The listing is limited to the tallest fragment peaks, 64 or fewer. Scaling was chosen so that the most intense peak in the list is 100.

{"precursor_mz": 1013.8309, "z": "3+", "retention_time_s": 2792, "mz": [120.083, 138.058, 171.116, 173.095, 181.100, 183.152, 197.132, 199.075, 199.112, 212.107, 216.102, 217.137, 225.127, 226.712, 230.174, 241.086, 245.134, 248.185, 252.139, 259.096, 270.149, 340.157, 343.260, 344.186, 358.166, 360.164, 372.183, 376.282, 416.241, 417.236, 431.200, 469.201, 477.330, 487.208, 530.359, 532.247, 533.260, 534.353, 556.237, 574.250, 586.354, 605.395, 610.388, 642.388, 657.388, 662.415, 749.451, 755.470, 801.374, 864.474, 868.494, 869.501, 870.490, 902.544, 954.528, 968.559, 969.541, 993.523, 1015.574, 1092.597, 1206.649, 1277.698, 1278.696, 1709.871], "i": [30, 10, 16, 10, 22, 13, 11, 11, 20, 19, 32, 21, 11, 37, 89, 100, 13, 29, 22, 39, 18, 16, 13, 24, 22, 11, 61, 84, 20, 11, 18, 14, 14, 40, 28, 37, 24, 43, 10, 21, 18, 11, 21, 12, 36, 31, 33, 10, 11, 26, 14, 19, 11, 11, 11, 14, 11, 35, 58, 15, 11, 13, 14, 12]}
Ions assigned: 376.28 -> y1+ +K[+229.1629]; 477.33 -> y2+ +T; 534.35 -> y3+ +G; 605.40 -> y4+ +A; 662.42 -> y5+ +G; 749.45 -> y6+ +S; 864.47 -> y7+ +D; 993.52 -> y8+ +E; 1092.60 -> y9+ +V; 1206.65 -> y10+ +N; 1277.70 -> y11+ +A; 259.10 -> b2+ +[+42.0106]-SE; 372.18 -> b3+ +L; 487.21 -> b4+ +D; 574.25 -> b5+ +S; 801.37 -> b7+ +QV; 241.09 -> b2-H2O+; 469.20 -> b4-H2O+; 556.24 -> b5-H2O+; 344.19 -> a3+; 171.12 -> int. PT-CO; 173.10 -> int. TA; 181.10 -> int. PT-H2O; 197.13 -> int. VP; 199.11 -> int. PT; 216.10 -> int. SQ; 217.14 -> int. PF-CO; 245.13 -> int. PF; 252.14 -> int. PTA-H2O; 270.15 -> int. PTA; 340.16 -> int. ELD-H2O; 358.17 -> int. ELD; 360.16 -> int. FDP; 431.20 -> int. AFDP; 532.25 -> int. PTAFD; 120.08 -> Imm-F; 230.17 -> intact tag; 1278.70 -> y11+ M+1
ID: [+42.0106]-SELDSQVPTAFDPFADANVEDSGAGTK[+229.1629]
Probability correct: 99%
Not ruled out: n/a
Elemental formula: C128[13C]4H200N31[15N]O50 | Monoisotopic mass: 3038.4196 Da | Intensity explained: 69% | Bonds covered: 16 of 26 | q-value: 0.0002 | Source protein: At5g54760 (MBG8.2, Q9FFV1) | Protein's organism: Arabidopsis thaliana | Neutral mass: 3038.471 Da

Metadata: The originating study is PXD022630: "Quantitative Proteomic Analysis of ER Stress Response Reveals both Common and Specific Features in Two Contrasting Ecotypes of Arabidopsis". The biological material was derived from Arabidopsis thaliana. The sample: material: whole seedlings. The protease used was trypsin. Instrument: Q Exactive, HCD.